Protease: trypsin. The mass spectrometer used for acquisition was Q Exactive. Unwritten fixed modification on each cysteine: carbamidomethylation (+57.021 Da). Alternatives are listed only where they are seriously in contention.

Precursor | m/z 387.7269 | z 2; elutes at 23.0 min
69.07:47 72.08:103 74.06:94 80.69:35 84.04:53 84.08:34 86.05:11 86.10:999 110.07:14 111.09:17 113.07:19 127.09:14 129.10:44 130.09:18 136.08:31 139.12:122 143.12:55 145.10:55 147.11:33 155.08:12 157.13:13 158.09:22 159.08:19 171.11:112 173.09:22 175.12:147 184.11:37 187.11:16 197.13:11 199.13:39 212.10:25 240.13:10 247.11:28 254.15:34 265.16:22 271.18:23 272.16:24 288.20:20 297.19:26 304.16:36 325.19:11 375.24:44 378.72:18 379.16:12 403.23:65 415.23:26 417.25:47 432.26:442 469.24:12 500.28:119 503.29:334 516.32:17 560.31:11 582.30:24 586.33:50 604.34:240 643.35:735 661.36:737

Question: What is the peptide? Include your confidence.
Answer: IGTAGSLR
Conf.: secure, 99%

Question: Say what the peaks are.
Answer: 74.06 is immonium T | 86.10 is immonium L/I | 143.12 is a(2) | 145.10 is internal TA-CO | 155.08 is internal TA-H2O | 158.09 is y(1)-NH3 | 159.08 is internal GT | 171.11 is b(2) | 173.09 is internal TA | 175.12 is y(1) | 254.15 is b(3)-H2O | 271.18 is y(2)-NH3 | 272.16 is b(3) | 288.20 is y(2) | 325.19 is b(4)-H2O | 375.24 is y(3) | 378.72 is precursor-H2O²⁺ | 415.23 is y(4)-NH3 | 432.26 is y(4) | 469.24 is b(6)-H2O | 503.29 is y(5) | 586.33 is y(6)-H2O | 604.34 is y(6) | 643.35 is y(7)-H2O | 661.36 is y(7)